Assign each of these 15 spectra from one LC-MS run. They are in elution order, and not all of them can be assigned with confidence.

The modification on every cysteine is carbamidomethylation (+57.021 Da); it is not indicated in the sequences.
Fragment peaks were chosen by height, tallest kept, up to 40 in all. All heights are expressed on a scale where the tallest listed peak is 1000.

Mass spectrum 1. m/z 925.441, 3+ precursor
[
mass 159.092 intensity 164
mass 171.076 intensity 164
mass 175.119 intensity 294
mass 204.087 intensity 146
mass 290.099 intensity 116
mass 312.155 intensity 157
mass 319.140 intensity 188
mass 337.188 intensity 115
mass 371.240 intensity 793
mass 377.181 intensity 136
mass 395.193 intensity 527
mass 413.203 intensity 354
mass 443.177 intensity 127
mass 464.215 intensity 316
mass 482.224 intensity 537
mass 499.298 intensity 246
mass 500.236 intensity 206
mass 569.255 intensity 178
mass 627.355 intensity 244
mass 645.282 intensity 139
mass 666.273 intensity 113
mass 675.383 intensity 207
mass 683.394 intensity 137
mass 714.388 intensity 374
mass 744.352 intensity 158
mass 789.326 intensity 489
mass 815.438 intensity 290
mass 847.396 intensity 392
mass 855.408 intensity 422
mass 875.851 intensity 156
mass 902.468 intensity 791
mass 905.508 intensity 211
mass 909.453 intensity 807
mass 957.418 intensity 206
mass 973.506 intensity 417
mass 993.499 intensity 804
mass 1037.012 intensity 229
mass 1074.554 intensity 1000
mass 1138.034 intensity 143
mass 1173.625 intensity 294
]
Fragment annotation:
175.12: y_1
290.10: int. SSD
312.16: b_3
337.19: int. PAPA
371.24: y_3
395.19: b_4-H2O
413.20: b_4
482.22: b_5-H2O
499.30: y_4
500.24: b_5
569.26: b_6-H2O
627.36: y_5
714.39: y_6
789.33: b_8
815.44: y_7
902.47: y_8
909.45: y_18++
957.42: b_10
973.51: y_9
993.50: y_20++
1037.01: y_21++
1074.55: y_10
1138.03: y_23++
1173.63: y_11
Proposed sequence: [Gln->pyro-Glu]-QLSTSSDSPAPASSSSQVTASTSQQPVR
Est. probability: 0.99
Lower-ranked matches: none found
Calculated monoisotopic mass: 2773.3002 Da; Order not fixed by the main ion series: Q1-S3, S6-D7, P9-A10, P11-Q17, P26-V27

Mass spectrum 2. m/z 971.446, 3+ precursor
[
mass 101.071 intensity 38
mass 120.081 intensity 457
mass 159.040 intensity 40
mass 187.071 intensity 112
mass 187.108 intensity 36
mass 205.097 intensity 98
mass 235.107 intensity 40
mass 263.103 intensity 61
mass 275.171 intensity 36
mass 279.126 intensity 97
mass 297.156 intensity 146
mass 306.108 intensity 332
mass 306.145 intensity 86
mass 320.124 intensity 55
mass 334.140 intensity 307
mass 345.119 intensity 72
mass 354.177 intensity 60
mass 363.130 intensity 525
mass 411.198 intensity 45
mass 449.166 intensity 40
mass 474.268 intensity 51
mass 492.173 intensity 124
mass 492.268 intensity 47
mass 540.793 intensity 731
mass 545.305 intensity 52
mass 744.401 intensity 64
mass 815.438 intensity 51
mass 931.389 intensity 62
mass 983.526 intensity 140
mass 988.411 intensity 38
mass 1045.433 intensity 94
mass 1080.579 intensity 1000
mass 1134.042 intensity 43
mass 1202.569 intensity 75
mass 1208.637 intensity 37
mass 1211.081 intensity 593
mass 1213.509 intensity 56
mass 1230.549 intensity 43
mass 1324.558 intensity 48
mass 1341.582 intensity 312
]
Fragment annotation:
101.07: imm(Q)
120.08: imm(F)
159.04: b_1
187.07: int. GE
205.10: int. FG
275.17: y_2
297.16: int. PAQ
306.11: b_2
334.14: int. FGE
345.12: b_3-H2O
354.18: int. GPAQ
363.13: b_3
474.27: y_4
492.17: b_4
492.27: y_10++
540.79: y_11++
545.31: y_5
744.40: y_7
815.44: y_8
983.53: y_10
1080.58: y_11
1134.04: y_25++
1202.57: y_27-NH3++
1208.64: y_12
1211.08: y_27++
Proposed sequence: [Carbamyl]-DFGEPGPSSGNGGGYGGPAQPPAAAQAAQQK
Est. probability: 0.90
Lower-ranked matches: none found
Calculated monoisotopic mass: 2911.3121 Da; Order not fixed by the main ion series: P5-G6, P7-A19, P22-A23, A25-Q26, A28-Q29, Q30-K31

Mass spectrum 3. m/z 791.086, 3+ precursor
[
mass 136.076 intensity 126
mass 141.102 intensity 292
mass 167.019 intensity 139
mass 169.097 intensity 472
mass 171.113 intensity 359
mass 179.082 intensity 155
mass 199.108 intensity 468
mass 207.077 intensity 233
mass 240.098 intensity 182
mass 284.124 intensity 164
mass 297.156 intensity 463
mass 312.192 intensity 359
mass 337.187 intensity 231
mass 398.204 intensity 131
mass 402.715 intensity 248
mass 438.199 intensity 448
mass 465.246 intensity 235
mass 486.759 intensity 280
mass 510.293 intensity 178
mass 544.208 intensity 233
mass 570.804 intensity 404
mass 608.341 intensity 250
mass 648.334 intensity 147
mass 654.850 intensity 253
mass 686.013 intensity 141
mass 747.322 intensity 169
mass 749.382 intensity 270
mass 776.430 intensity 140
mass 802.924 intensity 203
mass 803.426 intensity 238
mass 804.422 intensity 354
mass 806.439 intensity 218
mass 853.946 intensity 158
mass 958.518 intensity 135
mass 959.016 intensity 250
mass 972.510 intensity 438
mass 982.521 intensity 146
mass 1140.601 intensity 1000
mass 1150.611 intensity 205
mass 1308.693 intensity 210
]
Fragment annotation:
141.10: int. PA-CO
169.10: int. PA
171.11: int. PT-CO
199.11: int. PT
240.10: b_2-NH3
297.16: int. PAQ
312.19: int. TPL
337.19: int. PAPA
398.20: int. TPAQ
402.72: y_8++
438.20: b_4-NH3
465.25: int. PAQPA
486.76: y_10++
510.29: int. PTPLT
570.80: y_12++
608.34: int. PLTPAQ
648.33: b_6-NH3
654.85: y_14++
749.38: b_7-NH3
802.92: y_17++
803.43: y_17++ isotope
804.42: y_8
958.52: y_20++
959.02: y_20++ isotope
972.51: y_10
1140.60: y_12
1308.69: y_14
Proposed sequence: QQPTPLTPAQPAPAPAPATTTGTR isolated at M+1
Est. probability: 0.90
Lower-ranked matches: none found
Calculated monoisotopic mass: 2369.2339 Da; Order not fixed by the main ion series: Q1-T4, P5-T7, P8-Q10, P11-A12, P13-A14, P15-A16, P17-R24

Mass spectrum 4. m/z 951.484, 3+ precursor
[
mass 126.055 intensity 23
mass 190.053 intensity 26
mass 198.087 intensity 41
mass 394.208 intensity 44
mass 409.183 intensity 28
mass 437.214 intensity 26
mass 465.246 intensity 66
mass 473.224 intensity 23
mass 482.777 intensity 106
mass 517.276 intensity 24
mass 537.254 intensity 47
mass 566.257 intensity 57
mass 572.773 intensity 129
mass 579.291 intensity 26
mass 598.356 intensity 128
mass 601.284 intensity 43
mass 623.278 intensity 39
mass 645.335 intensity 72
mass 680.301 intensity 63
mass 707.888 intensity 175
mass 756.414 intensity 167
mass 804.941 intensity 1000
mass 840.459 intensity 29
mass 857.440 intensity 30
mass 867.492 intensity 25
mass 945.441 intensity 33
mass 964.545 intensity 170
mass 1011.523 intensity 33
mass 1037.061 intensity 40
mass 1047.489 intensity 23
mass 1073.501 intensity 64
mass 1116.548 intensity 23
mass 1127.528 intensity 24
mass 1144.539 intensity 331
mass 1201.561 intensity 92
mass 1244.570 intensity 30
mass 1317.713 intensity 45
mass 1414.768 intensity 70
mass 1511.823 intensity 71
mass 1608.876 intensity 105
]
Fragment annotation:
198.09: b_2
394.21: int. PPAQ
409.18: b_5
437.21: int. PPGGAG
465.25: int. PPAQA
482.78: y_10++
517.28: int. PPPPQ
598.36: y_6
645.34: int. PPPPQQ
707.89: y_14++
756.41: y_15++
804.94: y_16++
840.46: y_17++
867.49: y_9
964.55: y_10
1037.06: y_21++
1244.57: b_15
1317.71: y_13
1414.77: y_14
1511.82: y_15
1608.88: y_16
Proposed sequence: [Carbamyl]-GPPGGAGEGGPPAQAPPPPQQPPTAPPSGLK
Est. probability: 0.90
Lower-ranked matches: none found
Calculated monoisotopic mass: 2851.4253 Da; Order not fixed by the main ion series: G1-P2, P3-G5, A6-G10, P11-Q14, P19-Q21, P23-A25, P26-K31

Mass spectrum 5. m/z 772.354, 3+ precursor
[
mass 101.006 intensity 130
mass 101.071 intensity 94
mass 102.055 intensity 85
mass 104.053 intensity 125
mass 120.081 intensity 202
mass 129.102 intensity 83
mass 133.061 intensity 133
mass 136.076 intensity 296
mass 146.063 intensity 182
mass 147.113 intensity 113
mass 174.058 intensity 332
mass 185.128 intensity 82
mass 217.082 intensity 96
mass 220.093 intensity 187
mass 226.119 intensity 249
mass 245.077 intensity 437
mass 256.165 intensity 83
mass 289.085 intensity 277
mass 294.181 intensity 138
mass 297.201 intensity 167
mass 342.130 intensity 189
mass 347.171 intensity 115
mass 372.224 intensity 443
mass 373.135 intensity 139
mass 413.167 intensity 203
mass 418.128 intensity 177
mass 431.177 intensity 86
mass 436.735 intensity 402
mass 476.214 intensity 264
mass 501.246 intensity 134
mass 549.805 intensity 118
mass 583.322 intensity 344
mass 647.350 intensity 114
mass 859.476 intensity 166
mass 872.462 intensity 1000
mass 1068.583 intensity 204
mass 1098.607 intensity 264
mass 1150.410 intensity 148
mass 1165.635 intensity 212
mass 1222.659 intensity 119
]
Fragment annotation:
101.07: imm(Q)
102.06: imm(E)
104.05: imm(M)
120.08: imm(F)
129.10: y_1-H2O
146.06: a_1
147.11: y_1
174.06: b_1
217.08: int. DE-CO
226.12: int. PQ
245.08: int. DE
289.09: b_2
294.18: int. PPV
372.22: y_3
373.14: int. DEQ
418.13: b_3
436.74: y_7++
501.25: int. PQFQ
583.32: y_10++
647.35: y_5
872.46: y_7
1068.58: y_9
1150.41: b_10
1165.64: y_10
1222.66: y_11
Proposed sequence: [Acetyl]-MDEQSQGM[Oxidation]QGPPVPQFQPQK
Est. probability: 0.99
Lower-ranked matches: none found
Calculated monoisotopic mass: 2314.0358 Da; Order not fixed by the main ion series: Q4-Q9, P12-V13, P14-Q15, F16-Q17, P18-Q19

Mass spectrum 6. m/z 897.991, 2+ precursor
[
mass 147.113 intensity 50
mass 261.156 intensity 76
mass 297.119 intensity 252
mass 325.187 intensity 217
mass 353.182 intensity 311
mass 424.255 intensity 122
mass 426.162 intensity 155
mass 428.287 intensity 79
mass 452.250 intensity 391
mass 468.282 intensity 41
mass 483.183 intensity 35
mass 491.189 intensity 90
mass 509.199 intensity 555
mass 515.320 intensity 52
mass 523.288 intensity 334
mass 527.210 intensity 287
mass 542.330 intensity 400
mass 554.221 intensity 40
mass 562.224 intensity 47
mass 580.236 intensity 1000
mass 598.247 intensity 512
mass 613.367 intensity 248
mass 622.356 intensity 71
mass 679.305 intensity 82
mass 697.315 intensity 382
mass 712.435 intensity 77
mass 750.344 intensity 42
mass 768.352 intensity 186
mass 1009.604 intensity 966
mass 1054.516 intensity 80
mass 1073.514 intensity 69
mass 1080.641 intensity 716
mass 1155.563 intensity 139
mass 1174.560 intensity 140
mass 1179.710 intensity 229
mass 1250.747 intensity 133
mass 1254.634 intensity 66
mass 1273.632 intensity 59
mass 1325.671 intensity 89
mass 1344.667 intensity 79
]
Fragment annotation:
147.11: y_1
261.16: y_2
297.12: b_3-NH3
426.16: b_4-NH3
468.28: int. PSLVA
527.21: b_5-NH3
542.33: y_5
598.25: b_6-NH3
613.37: y_6
697.32: b_7-NH3
712.44: y_7
768.35: b_8-NH3
1009.60: y_10
1080.64: y_11
1179.71: y_12
1250.75: y_13
Proposed sequence: QGQETAVAPSLVAPALNK isolated at M+1
Est. probability: 0.70
Lower-ranked matches: Q[Deamidated]GQETAVAPSLVAPALNK (0.20)

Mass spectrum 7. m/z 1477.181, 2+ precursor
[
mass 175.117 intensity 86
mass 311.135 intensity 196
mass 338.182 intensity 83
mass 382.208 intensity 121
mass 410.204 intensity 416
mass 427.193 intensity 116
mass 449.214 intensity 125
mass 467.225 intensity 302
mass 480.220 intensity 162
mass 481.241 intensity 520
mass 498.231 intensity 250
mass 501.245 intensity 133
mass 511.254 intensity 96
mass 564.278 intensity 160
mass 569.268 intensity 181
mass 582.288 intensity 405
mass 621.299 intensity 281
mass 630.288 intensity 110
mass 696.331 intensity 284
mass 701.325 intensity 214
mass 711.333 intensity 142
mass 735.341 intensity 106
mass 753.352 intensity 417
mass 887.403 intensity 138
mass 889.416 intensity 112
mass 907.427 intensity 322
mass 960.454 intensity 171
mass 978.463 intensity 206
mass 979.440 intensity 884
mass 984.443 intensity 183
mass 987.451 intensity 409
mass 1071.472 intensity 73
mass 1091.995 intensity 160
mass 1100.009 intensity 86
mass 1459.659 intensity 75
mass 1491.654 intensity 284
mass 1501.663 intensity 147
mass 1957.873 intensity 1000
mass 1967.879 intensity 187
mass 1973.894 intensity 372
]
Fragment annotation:
175.12: y_1
311.14: b_3-NH3
338.18: y_2
410.20: b_4-NH3
467.23: int. PPGSQ
481.24: b_5-NH3
501.25: y_3
564.28: int. PPGSQP
582.29: b_6-NH3
630.29: y_4
696.33: b_8-NH3
701.33: y_5
753.35: b_9-NH3
887.40: y_6
907.43: b_11-NH3
978.46: b_12-NH3
979.44: y_17++
1092.00: y_20++
1491.65: y_12
1957.87: y_17
Proposed sequence: QAQVATGGGPGAPPGSQPDYSAAWAEYYR isolated at M+1
Est. probability: 0.90
Lower-ranked matches: none found
Calculated monoisotopic mass: 2951.3474 Da; Order not fixed by the main ion series: Q1-G9, P10-A12, P13-Q17, P18-A23

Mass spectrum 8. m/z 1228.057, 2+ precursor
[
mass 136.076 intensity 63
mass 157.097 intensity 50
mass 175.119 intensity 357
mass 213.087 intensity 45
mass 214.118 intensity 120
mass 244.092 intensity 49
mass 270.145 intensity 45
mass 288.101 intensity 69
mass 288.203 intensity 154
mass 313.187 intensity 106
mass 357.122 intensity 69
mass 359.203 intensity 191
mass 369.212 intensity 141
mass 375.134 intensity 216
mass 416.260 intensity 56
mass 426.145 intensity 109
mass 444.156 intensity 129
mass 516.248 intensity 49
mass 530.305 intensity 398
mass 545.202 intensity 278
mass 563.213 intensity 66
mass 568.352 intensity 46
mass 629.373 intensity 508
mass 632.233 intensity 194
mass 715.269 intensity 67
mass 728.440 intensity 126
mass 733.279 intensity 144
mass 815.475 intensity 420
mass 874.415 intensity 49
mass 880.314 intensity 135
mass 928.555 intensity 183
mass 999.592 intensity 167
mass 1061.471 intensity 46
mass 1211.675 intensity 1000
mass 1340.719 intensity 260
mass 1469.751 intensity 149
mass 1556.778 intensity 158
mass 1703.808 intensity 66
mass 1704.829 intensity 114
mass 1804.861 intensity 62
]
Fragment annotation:
175.12: y_1
213.09: int. PD
214.12: int. VN
288.20: y_2
313.19: int. VVN
416.26: y_3
530.31: y_4
629.37: y_5
728.44: y_6
815.48: y_7
928.56: y_8
999.59: y_9
1211.68: y_11
1340.72: y_12
1469.75: y_13
1556.78: y_14
1703.81: y_15
1804.86: y_16
Proposed sequence: [Carbamyl]-MNSSTSTM[Oxidation]SEEPDALSVVNQLR
Est. probability: 0.90
Lower-ranked matches: [Carbamyl]-M[Oxidation]NSSTSTMSEEPDALSVVNQLR (0.10)
The site of the modification is ambiguous.
Calculated monoisotopic mass: 2454.1003 Da; Order not fixed by the main ion series: M1-S6, P12-D13

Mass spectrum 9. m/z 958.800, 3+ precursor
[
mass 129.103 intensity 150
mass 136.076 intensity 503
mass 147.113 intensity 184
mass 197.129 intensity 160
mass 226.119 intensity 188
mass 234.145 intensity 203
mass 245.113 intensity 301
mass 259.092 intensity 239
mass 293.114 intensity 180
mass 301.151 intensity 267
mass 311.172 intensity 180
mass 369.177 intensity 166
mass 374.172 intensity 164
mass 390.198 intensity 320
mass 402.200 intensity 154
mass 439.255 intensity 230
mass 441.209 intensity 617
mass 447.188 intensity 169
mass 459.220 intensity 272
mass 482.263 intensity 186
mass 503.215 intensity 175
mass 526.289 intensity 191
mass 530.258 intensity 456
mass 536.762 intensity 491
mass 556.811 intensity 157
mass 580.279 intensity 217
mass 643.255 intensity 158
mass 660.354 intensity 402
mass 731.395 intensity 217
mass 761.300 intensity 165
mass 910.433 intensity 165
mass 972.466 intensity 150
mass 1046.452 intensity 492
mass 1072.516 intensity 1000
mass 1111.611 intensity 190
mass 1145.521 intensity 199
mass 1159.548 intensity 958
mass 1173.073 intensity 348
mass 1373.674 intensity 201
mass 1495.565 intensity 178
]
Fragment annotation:
129.10: y_1-H2O
136.08: imm(Y)
147.11: y_1
197.13: int. PV
226.12: b_2-H2O
234.15: y_2
301.15: b_3
402.20: b_4
439.26: int. PVIE
441.21: b_5-H2O
447.19: int. PYGE
459.22: b_5
526.29: int. PVIES
530.26: b_6
536.76: y_10++
580.28: y_11++
660.35: y_6
731.40: y_7
910.43: y_17++
1072.52: y_10
1159.55: y_11
1173.07: y_22++
1373.67: y_13
Proposed sequence: [Carbamyl]-SLGTGAPVIESPYGETISPEDAPESISK
Est. probability: 0.90
Lower-ranked matches: none found
Calculated monoisotopic mass: 2873.3818 Da; Order not fixed by the main ion series: S1-G3, P7-S11, P12-E15, T16-I17, P19-D21, P23-I26

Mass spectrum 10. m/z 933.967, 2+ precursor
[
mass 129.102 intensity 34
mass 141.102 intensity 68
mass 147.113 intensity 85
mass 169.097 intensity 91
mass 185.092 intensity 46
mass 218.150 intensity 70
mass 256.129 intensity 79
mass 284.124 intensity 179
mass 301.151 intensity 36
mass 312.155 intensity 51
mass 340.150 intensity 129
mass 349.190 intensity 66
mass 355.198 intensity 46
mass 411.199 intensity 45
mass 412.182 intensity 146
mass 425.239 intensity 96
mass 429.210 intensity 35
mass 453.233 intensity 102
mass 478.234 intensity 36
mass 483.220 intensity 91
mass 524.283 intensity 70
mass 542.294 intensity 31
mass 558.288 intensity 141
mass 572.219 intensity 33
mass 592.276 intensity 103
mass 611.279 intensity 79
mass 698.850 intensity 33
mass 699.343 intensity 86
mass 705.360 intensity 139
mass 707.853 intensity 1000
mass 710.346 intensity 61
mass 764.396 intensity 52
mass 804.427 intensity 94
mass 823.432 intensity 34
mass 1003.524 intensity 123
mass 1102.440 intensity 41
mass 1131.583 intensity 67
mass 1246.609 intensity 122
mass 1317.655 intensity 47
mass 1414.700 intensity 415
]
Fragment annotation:
129.10: y_1-H2O
141.10: int. PA-CO
147.11: y_1
169.10: int. PA
218.15: y_2
284.12: int. PAD
312.16: a_3
340.15: b_3
349.19: y_3
412.18: int. PADQ
425.24: a_4
453.23: b_4
478.23: y_4
483.22: int. PADQA
592.28: y_5
611.28: int. PADQAQ
698.85: y_13-H2O++
699.34: y_13-NH3++
705.36: y_6
707.85: y_13++
764.40: y_14++
804.43: y_7
1003.52: y_9
1131.58: y_10
1246.61: y_11
1317.66: y_12
1414.70: y_13
Proposed sequence: [Gln->pyro-Glu]-QDLLPADQAQVLNEMAK
Est. probability: 0.99
Lower-ranked matches: none found
Calculated monoisotopic mass: 1865.9193 Da; Order not fixed by the main ion series: Q1-L3, A9-Q10

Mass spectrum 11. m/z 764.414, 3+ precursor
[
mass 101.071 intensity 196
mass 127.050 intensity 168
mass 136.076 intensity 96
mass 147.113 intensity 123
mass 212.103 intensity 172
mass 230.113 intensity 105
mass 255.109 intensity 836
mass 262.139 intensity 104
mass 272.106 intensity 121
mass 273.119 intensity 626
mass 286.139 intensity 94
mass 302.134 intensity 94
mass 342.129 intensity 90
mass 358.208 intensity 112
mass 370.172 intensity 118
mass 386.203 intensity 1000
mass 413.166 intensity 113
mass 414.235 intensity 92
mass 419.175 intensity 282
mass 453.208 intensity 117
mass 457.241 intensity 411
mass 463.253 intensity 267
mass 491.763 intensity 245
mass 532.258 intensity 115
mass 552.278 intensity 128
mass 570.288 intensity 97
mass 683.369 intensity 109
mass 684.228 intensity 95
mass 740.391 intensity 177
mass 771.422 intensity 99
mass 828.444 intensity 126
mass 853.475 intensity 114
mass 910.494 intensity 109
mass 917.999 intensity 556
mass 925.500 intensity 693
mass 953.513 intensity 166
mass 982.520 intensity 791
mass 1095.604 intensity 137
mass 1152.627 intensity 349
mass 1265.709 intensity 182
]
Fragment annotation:
101.07: imm(Q)
147.11: y_1
212.10: int. GPG
230.11: int. QT
255.11: b_2-H2O
262.14: y_2
273.12: b_2
358.21: a_3
370.17: int. PGSQ
386.20: b_3
457.24: b_4
463.25: y_9++
491.76: y_10++
570.29: int. PGSQTV
771.42: y_7
828.44: y_8
918.00: y_19++
925.50: y_9
953.51: y_20++
982.52: y_10
1095.60: y_11
1152.63: y_12
1265.71: y_13
Proposed sequence: [Carbamyl]-TQIAPGSQTVLGIGPGPADLIDK
Est. probability: 0.99
Lower-ranked matches: none found
Calculated monoisotopic mass: 2290.2169 Da; Order not fixed by the main ion series: T1-Q2, P5-V10, P17-I21

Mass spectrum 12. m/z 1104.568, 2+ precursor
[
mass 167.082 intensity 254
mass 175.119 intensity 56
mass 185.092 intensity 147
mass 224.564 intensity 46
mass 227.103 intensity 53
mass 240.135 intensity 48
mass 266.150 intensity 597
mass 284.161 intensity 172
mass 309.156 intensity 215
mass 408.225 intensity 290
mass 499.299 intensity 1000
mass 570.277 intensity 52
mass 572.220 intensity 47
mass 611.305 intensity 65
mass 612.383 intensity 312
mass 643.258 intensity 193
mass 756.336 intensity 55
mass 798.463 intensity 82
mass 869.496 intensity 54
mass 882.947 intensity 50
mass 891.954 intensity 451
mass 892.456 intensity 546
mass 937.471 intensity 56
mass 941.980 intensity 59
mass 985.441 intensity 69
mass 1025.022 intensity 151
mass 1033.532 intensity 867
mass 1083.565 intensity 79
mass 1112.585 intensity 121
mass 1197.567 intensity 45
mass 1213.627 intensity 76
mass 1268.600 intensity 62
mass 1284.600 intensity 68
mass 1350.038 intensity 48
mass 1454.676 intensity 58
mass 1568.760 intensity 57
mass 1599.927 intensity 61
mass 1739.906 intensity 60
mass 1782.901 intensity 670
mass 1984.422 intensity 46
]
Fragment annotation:
167.08: int. PS-H2O
175.12: y_1
185.09: int. PS
227.10: int. PE
240.14: b_2
266.15: int. PSV-H2O
284.16: int. PSV
309.16: b_3-H2O
408.23: b_4-H2O
499.30: y_5
570.28: int. PETEL
611.31: int. PSVPET
612.38: y_6
798.46: y_7
869.50: y_8
882.95: y_16-H2O++
891.95: y_16++
892.46: y_16++ isotope
1025.02: y_19-NH3++
1033.53: y_19++
1112.59: y_10
1213.63: y_11
1782.90: y_16
Proposed sequence: [Carbamyl]-VPSVPETELTDQAWLPAGVR
Est. probability: 0.99
Lower-ranked matches: none found
Calculated monoisotopic mass: 2207.1222 Da; Order not fixed by the main ion series: S3-V4, P5-L9, D11-Q12, P16-V19

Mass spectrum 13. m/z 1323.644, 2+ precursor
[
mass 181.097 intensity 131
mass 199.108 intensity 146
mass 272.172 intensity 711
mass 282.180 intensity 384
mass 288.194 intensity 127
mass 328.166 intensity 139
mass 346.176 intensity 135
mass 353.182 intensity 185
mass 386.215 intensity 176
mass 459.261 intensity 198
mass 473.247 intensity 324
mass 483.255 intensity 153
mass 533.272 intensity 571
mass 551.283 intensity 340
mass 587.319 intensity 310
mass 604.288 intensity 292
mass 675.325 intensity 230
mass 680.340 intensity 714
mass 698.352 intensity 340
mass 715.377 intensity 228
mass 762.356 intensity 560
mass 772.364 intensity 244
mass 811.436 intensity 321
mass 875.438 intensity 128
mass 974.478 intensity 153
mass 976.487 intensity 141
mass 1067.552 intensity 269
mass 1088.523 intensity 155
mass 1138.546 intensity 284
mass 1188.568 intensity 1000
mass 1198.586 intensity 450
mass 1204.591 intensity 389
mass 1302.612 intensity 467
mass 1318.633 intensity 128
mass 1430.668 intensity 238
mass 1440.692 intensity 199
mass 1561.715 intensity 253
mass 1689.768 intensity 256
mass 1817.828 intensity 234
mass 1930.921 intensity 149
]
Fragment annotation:
181.10: int. PT-H2O
199.11: int. PT
272.17: y_2
328.17: int. PTF-H2O
346.18: int. PTF
353.18: b_3-NH3
386.22: y_3
459.26: int. LPTF
473.25: y_4
551.28: b_5-NH3
587.32: int. PTFLQ
604.29: y_5
675.33: y_6
698.35: b_6-NH3
715.38: b_6
762.36: y_7
811.44: b_7-NH3
875.44: y_8
976.49: y_9
1067.55: b_9-NH3
1138.55: y_20++
1188.57: y_11
1198.59: b_10-NH3
1302.61: y_12
1430.67: y_13
1440.69: b_12-NH3
1561.72: y_14
1689.77: y_15
1817.83: y_16
1930.92: y_17
Proposed sequence: QQLPTFLQQMQNPDTLSAMSNPR isolated at M+1
Est. probability: 0.90
Lower-ranked matches: none found
Calculated monoisotopic mass: 2644.2738 Da; Order not fixed by the main ion series: Q1-L3, P4-F6, P13-D14, P22-R23

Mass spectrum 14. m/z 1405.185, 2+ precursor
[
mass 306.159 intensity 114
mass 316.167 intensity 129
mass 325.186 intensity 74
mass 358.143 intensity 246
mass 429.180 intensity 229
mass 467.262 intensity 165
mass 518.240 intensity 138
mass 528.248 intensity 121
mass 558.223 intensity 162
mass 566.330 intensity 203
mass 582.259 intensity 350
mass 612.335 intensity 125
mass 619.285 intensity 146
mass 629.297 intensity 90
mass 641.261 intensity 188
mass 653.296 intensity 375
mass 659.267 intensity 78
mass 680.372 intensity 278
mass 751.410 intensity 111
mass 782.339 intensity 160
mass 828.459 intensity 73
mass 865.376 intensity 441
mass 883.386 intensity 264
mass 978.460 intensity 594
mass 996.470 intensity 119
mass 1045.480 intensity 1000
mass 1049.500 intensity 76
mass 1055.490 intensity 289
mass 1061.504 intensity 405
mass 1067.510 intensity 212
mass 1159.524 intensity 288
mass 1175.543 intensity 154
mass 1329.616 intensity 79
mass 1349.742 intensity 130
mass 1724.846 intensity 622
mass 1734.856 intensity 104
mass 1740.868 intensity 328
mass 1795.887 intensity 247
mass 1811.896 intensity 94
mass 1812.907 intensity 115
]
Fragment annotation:
306.16: y_2
325.19: int. PVQ
358.14: int. PME
429.18: int. PMEA
467.26: int. PVQAA
518.24: y_4
528.25: int. PPTMT
558.22: int. PMEAE
566.33: int. PVQAAV
582.26: b_5-H2O
619.29: y_5
653.30: b_6-H2O
659.27: int. PMEAET
782.34: b_7-H2O
883.39: b_8-H2O
996.47: b_9-H2O
1045.48: y_9
1067.51: b_10-H2O
1159.52: y_10
1724.85: y_16
1795.89: y_17
Proposed sequence: Q[Deamidated]LPMEAETLAPVQAAVNPPTMTPDMR
Est. probability: 0.80
Lower-ranked matches: QLPMEAETLAPVQAAVNPPTMTPDMR isolated at M+1 (0.05)
The 1 Da shift has two readings: isotope or deamidation.

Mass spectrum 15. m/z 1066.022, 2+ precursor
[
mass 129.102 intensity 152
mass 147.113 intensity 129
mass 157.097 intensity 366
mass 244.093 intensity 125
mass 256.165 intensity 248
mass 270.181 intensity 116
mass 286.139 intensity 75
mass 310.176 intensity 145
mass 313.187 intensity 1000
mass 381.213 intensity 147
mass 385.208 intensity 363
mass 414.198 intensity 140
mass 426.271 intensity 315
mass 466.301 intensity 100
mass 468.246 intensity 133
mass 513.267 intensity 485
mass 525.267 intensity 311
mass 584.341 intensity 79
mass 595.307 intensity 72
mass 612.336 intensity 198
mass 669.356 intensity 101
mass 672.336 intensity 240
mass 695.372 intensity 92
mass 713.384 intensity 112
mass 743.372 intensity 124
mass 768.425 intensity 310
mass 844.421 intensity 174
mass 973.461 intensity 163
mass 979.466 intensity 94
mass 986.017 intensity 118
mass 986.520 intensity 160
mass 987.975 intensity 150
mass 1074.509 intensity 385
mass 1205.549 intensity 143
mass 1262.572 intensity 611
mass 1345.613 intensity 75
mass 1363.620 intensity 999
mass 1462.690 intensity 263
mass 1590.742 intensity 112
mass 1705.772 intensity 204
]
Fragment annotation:
129.10: a_1
147.11: y_1
157.10: b_1
244.09: int. DQ
256.17: b_2
270.18: int. VGL
286.14: int. GLD
310.18: y_2
313.19: b_3
381.21: y_3
385.21: int. VGLD
414.20: int. GLDQ
426.27: b_4
468.25: y_4
525.27: y_5
669.36: b_6
672.34: y_6
743.37: y_7
768.43: b_7
844.42: y_8
973.46: y_9
979.47: y_19-NH3++
987.98: y_19++
1074.51: y_10
1205.55: y_11
1262.57: y_12
1345.61: y_13-H2O
1363.62: y_13
1462.69: y_14
1590.74: y_15
1705.77: y_16
Proposed sequence: [Carbamyl]-IVGLDQVTGMTETAFGSAYK
Est. probability: 0.99
Lower-ranked matches: none found
Calculated monoisotopic mass: 2130.0303 Da; Order not fixed by the main ion series: none

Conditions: The material is from Homo sapiens. The sample: material: cells; strain: 143B.TK- and its rho0 derivative (mixed); method: SILAC labelling, Q Exactive; silac mix: rho0 cells versus parental 143B.TK- cells. Cleavage enzyme: trypsin. Precursors were fragmented using HCD.